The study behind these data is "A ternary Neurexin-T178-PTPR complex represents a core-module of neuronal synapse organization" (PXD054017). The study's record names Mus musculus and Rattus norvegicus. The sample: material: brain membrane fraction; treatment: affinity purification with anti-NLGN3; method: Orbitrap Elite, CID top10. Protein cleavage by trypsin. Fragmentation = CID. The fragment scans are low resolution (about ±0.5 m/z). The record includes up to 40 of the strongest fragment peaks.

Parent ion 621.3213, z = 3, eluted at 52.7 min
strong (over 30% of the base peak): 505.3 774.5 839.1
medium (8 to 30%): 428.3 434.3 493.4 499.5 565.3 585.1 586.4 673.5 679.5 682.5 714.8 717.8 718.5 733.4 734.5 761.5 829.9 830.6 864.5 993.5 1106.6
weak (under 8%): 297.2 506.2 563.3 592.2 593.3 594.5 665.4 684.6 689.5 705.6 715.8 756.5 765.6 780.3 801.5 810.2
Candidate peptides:
  GKELAEKLEMDLAMQR - very high
PTMs: none
Formula: C78H136N22O26S2
Theoretical neutral mass: 1860.9438 Da
Error: -0.9 ppm
Explained intensity: 73%
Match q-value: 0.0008
Order taken from the database: G1-K2, E6-K7, D11-L12, Q15-R16
Ions assigned: {"434.3": "y3", "505.3": "y4", "733.4": "y6", "864.5": "y7", "993.5": "y8", "1106.6": "y9", "682.5": "y11++", "717.8": "y12++", "774.5": "y13++", "839.1": "y14++", "428.3": "b4", "756.5": "b7", "565.3": "b10++", "679.5": "b12++", "714.8": "b13++", "780.3": "b14++", "673.5": "y11-H2O++", "765.6": "y13-H2O++", "297.2": "b3-H2O", "506.2": "y4 isotope", "734.5": "y6 isotope"}